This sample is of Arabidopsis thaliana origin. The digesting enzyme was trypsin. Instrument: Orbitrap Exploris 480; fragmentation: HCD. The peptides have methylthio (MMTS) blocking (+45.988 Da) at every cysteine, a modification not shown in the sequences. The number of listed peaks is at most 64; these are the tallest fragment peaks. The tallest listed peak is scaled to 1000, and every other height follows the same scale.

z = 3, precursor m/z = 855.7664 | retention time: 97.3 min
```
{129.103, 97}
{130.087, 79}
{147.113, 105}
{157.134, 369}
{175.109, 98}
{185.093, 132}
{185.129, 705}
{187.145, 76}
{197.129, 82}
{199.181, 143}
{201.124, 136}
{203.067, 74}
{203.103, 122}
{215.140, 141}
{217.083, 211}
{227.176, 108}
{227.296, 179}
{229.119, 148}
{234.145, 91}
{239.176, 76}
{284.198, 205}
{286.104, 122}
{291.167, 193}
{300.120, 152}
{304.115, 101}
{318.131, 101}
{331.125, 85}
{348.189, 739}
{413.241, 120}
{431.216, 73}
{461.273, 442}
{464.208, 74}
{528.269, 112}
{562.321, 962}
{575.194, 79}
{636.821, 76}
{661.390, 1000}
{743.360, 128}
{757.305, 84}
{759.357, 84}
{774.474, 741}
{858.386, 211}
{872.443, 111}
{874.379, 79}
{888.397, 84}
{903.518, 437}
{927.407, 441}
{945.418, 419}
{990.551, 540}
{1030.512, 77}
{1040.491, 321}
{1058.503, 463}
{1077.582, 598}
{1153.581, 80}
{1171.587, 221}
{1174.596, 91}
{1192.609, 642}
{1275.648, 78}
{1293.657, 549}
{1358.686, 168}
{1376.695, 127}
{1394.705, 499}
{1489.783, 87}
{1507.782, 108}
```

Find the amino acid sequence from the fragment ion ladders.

Precursor record: m/z 855.7664 | charge 3+ | neutral mass 2564.277 Da.

Take water plus a proton (19.018) as the start and read the y series from the C-terminus:
y1 147.113: +128.095 = K
y2 234.145: +87.032 = S
y3 291.167: +57.022 = G
y4 348.189: +57.022 = G
y5 461.273: +113.084 = L/I
y6 562.321: +101.048 = T
y7 661.390: +99.069 = V
y8 774.474: +113.084 = L/I
y9 903.518: +129.044 = E
y10 990.551: +87.033 = S
y11 1077.582: +87.031 = S
y12 1192.609: +115.027 = D
y13 1293.657: +101.048 = T
y14 1394.705: +101.048 = T
y15 1507.782: +113.077 = L/I
What remains between the final y ion and the whole peptide (MH+)? 1057.50 = a gap (residues unknown)

Take a proton (1.007) as the start and read the b series from the N-terminus:
b2 185.129: +184.122 = maybe A + L/I; order not shown
b3 284.198: +99.069 = V
b4 413.241: +129.043 = E
b5 528.269: +115.028 = D
b7 743.360: +215.091 = maybe N + T, or Q + S; order not shown
b8 858.386: +115.026 = D
b9 945.418: +87.032 = S
b10 1058.503: +113.085 = L/I
b11 1171.587: +113.084 = L/I

So far the sequence reads <gap 184.122>VED<gap 215.091>DSLLTTDSSELVTLGGSK, with masses in place of the unread parts. Each L may be isoleucine.

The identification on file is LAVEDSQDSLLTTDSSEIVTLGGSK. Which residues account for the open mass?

184.122 = LA (calculated 184.121)
215.091 = SQ (calculated 215.091)
Whole peptide: calculated 2564.270 Da, measured 2564.277.

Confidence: 0.99
Peak assignments: 147.11 (y1); 234.15 (y2); 291.17 (y3); 348.19 (y4); 461.27 (y5); 562.32 (y6); 661.39 (y7); 774.47 (y8); 903.52 (y9); 990.55 (y10); 1077.58 (y11); 1192.61 (y12); 1293.66 (y13); 1394.71 (y14); 1507.78 (y15); 185.13 (b2); 284.20 (b3); 413.24 (b4); 528.27 (b5); 743.36 (b7); 858.39 (b8); 945.42 (b9); 1058.50 (b10); 1171.59 (b11); 129.10 (y1-H2O); 130.09 (y1-NH3); 1174.60 (y12-H2O); 1275.65 (y13-H2O); 1376.70 (y14-H2O); 1489.78 (y15-H2O); 927.41 (b9-H2O); 1040.49 (b10-H2O); 1153.58 (b11-H2O); 157.13 (a2); 1030.51 (a10); 175.11 (internal-TT-CO); 185.09 (internal-TT-H2O); 187.15 (internal-LT-CO); 197.13 (internal-LT-H2O); 199.18 (internal-LL-CO); 201.12 (internal-SL); 203.07 (internal-DS); 203.10 (internal-TT); 215.14 (internal-LT); 217.08 (internal-TD); 227.18 (internal-LL); 229.12 (internal-VE); 286.10 (internal-TDS-H2O); 300.12 (internal-TTD-H2O); 304.12 (internal-TDS); 318.13 (internal-TTD); 331.13 (internal-DSQ); 431.22 (internal-LTTD)